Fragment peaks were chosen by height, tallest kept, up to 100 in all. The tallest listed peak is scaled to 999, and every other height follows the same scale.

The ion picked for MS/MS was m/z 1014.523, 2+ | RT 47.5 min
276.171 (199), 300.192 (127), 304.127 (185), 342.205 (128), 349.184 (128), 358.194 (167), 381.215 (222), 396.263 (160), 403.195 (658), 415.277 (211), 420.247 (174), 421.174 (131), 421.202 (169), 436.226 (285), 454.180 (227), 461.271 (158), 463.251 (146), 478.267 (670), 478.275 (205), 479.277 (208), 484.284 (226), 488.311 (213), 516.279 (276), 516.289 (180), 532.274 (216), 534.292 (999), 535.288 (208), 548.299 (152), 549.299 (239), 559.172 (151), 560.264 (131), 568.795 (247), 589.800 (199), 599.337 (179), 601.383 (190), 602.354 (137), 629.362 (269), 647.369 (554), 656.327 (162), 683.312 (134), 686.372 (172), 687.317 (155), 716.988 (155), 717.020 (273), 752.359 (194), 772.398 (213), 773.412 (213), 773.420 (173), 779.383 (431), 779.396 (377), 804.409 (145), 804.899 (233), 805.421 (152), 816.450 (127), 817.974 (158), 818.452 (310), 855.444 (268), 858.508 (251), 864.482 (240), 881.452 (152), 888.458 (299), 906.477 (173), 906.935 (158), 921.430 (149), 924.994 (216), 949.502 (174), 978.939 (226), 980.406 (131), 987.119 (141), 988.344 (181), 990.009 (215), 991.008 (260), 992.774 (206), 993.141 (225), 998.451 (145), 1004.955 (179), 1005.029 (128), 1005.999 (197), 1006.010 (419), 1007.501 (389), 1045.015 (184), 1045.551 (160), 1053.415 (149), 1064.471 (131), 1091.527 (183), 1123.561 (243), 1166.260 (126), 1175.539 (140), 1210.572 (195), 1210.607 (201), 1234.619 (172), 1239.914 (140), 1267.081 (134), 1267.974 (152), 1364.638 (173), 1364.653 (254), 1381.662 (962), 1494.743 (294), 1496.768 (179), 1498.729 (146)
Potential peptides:
1) YASVLIGNSSSGITEAPSFK, 99%
Modifications: none
Formula: C90H142N22O31
Explained intensity: 37%
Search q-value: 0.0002
Protein match: UDP-N-acetylglucosamine 2-epimerase (NEF87_004338, A0ABY6HX03)
Position in protein: 286-305
Fragment assignments:
- 276.171: y2-H2O
- 300.192: int. SVL
- 304.127: b3-H2O
- 381.215: y3
- 403.195: b4-H2O
- 421.202: b4
- 478.267: y4
- 516.279: b5-H2O
- 532.274: y5-NH3
- 534.292: b5
- 549.299: y5
- 629.362: b6-H2O
- 647.369: b6
- 779.396: y7
- 804.409: y16 2+
- 818.452: b8
- 888.458: b9-NH3
- 949.502: y9
- 1006.010: precursor-NH3 2+
- 1123.561: y11
- 1210.607: y12
- 1364.638: y14-NH3
- 1381.662: y14
- 1494.743: y15

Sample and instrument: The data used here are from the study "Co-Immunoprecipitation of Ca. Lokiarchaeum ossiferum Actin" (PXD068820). Organism of origin: Candidatus Lokiarchaeum ossiferum. Sample details: material: formaldehyde-crosslinked cell lysate; treatment: anti-Lokiactin antibody pull-down; extract: immunoprecipitation, on-bead digest. Digestion enzyme: trypsin. What were the spectra measured on? timsTOF HT.